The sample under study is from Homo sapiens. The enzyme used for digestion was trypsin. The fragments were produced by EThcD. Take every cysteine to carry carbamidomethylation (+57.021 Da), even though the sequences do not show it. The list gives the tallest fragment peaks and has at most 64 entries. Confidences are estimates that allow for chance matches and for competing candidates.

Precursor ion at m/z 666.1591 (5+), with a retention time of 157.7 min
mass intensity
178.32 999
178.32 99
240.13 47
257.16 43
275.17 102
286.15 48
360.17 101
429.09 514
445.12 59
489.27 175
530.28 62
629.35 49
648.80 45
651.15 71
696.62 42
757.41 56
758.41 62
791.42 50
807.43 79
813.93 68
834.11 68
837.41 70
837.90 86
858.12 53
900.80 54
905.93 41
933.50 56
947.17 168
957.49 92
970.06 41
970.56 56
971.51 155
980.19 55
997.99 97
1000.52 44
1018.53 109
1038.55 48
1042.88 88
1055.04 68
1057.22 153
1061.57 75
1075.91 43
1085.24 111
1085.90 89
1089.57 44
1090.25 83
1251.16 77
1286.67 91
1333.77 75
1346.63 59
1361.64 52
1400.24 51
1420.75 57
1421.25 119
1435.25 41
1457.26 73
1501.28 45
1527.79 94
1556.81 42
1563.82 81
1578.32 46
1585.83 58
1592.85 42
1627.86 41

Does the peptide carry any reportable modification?
None to report.

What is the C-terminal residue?
Arginine, symbol R.

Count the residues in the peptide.
30 residues in total.

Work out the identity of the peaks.
mz,ion
1361.64,y12
530.28,z5
629.35,z6
757.41,z7
957.49,z9
837.41,z15++
905.93,z16++
997.99,z18++
947.17,z26+++
980.19,z27+++
1018.53,z28+++
275.17,c2
489.27,c4
1333.77,c12
834.11,c22+++
933.50,c25+++
971.51,c26+++
1000.52,c27+++
1556.81,c28++
1057.22,c29+++
758.41,z7+H
1346.63,z12+H
240.13,b2-H2O
837.90,z15++ 13C

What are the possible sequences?
EKDVSLTAFVLIALHEAKDICEAQVNSLGR
How sure: high, 90%

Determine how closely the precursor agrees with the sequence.
Computed m/z 666.1541, giving +7.5 ppm error.